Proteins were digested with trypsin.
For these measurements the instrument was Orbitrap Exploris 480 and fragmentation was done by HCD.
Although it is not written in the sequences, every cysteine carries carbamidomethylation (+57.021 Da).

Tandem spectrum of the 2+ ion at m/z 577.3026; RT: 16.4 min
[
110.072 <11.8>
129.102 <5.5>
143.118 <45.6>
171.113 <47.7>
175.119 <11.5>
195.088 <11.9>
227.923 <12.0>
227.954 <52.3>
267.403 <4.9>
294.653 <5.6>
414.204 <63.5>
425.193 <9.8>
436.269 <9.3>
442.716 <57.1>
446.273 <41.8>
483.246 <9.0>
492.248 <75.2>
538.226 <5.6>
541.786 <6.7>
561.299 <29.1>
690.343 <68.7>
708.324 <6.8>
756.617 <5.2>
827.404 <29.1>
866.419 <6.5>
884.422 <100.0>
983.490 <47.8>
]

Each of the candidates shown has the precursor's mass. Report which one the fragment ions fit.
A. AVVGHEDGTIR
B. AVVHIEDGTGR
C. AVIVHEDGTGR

The answer is A. Per candidate, the matched b and y ions number 13 for A, 7 for B and 5 for C.

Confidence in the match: near certain
Marked peaks: [(175.119, "y1"), (446.273, "y4"), (561.299, "y5"), (690.343, "y6"), (827.404, "y7"), (414.204, "y7(2+)"), (884.422, "y8"), (442.716, "y8(2+)"), (983.490, "y9"), (492.248, "y9(2+)"), (541.786, "y10(2+)"), (171.113, "b2"), (708.324, "b7"), (866.419, "y8-H2O"), (483.246, "y9-H2O(2+)"), (143.118, "a2"), (195.088, "GH internal"), (110.072, "imm. H")]